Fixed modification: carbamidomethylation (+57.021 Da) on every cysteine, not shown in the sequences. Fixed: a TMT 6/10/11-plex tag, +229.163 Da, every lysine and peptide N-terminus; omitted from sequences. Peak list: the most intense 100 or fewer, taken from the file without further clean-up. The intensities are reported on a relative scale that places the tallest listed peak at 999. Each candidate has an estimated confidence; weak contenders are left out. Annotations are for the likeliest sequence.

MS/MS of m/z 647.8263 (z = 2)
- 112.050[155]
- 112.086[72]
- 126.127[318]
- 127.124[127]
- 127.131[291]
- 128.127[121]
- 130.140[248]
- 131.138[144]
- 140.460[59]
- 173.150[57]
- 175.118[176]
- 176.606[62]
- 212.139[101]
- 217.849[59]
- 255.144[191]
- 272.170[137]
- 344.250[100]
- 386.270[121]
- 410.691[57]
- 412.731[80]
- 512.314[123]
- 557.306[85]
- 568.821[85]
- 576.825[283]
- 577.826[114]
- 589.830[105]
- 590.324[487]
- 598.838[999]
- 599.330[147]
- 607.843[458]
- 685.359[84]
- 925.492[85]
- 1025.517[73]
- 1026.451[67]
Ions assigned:
175.118  y(1) +R
272.170  y(2) +P
557.306  y(5) +PST
685.359  y(6) +Q
386.270  b(1) +R
255.144  y(2)-NH3
512.314  b(3)-H3PO4
412.731  b(6)-H3PO4 2+
925.492  b(7)-H3PO4
598.838  precursor-H3PO4 2+
112.086  immonium R-NH3
126.127  reporter ion
127.124  reporter ion
127.131  reporter ion
128.127  reporter ion
130.140  reporter ion
131.138  reporter ion
Sequences that fit:
1. RGS(ph)QPSTPR	confident, 98%
Mods: phosphorylation on S3
Explained intensity: 58%
Bond coverage: 5 of 8
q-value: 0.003
Protein match: RNA-binding E3 ubiquitin-protein ligase MEX3C (MEX3C, Q5U5Q3)
Order taken from the database: G2-S3, P5-T7

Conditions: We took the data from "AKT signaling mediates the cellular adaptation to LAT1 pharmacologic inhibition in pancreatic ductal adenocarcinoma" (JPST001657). In terms of species, the sample is from Homo sapiens. The digesting enzyme was trypsin. Data acquired on Q Exactive.